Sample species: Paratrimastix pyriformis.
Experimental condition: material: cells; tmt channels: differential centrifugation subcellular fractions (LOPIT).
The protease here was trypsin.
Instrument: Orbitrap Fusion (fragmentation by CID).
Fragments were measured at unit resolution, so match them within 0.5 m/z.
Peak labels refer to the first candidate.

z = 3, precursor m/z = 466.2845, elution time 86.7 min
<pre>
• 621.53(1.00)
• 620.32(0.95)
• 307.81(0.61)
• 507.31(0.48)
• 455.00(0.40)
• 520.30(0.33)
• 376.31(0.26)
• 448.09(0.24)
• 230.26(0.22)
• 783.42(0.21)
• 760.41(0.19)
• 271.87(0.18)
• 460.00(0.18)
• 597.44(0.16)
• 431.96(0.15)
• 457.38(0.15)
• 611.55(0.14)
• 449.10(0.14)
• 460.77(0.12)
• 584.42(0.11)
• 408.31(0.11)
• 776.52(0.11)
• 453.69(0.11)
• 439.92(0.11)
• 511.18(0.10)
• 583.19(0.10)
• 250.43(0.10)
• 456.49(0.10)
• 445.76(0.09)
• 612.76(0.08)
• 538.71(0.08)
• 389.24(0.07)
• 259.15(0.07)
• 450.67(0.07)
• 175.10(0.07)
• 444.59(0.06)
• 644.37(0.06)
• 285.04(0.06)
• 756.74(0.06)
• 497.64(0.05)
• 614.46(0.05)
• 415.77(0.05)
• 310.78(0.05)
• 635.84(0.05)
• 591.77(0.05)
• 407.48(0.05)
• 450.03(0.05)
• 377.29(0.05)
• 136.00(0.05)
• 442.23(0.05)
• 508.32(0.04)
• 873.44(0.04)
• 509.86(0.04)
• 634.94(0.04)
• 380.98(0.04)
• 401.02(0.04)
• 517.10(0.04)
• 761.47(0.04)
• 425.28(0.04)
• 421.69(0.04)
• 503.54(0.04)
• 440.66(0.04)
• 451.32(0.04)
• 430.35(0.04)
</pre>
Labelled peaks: 376.31 = y1 +K[+229.1629]; 507.31 = y2 +M; 620.32 = y3 +L; 783.42 = y4 +Y; 250.43 = b2^2 +[+229.1629]-LR; 614.46 = b3 +D; 307.81 = b3^2; 389.24 = b4^2 +Y; 445.76 = b5^2 +L; 511.18 = b6^2 +M; 597.44 = b3-NH3; 136.00 = immonium Y; 377.29 = y1+i; 508.32 = y2+i
Call: [+229.1629]-LRDYLMK[+229.1629] [very strong, 99%]
Monoisotopic mass: 1395.8314 Da
Precursor error: +0.2 ppm
Matched intensity: 36%
Bonds covered: 5 of 6
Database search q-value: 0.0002
Protein match: START domain (PAPYR_6544, A0ABQ8UHF5)
Taxon: Paratrimastix pyriformis
Measured neutral mass: 1395.832 Da